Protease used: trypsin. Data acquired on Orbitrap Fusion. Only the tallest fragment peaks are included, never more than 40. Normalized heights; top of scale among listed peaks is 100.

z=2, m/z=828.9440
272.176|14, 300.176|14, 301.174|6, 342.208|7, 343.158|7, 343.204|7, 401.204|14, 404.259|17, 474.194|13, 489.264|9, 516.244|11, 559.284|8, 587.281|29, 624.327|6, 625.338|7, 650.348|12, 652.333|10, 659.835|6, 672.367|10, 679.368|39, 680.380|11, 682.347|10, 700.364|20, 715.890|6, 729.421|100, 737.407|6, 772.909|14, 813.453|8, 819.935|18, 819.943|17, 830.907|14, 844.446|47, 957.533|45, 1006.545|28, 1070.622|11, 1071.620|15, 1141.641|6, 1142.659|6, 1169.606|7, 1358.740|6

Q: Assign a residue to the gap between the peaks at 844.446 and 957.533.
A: Observed 113.087, residue mass 113.084, matched to leucine or isoleucine (L/I).

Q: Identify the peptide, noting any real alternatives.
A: LWTDAIIDPLDTRK
Estimated confidence: highly likely, 90%
Runners-up: -

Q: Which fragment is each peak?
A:
a(2)+: 272.176
b(2)+: 300.176
int. TDAI: 401.204
y(3)+: 404.259
int. WTDA: 474.194
b(4)+: 516.244
a(5)+: 559.284
b(5)+: 587.281
a(6)+: 672.367
y(12)++: 679.368
b(6)-H2O+: 682.347
b(6)+: 700.364
y(6)+: 729.421
b(7)+: 813.453
precursor-H2O++: 819.943
y(7)+: 844.446
y(8)+: 957.533
y(9)+: 1070.622
y(9)+ isotope: 1071.620
y(10)+: 1141.641

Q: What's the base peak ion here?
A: m/z: 729.421 | Ion: y(6)+ | Description: the last 6 residues (PLDTRK), charge 1+

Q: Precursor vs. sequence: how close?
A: The mass error is -8.9 ppm, as the calculated m/z is 828.9514.

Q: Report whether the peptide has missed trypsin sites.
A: 1 missed: after R13.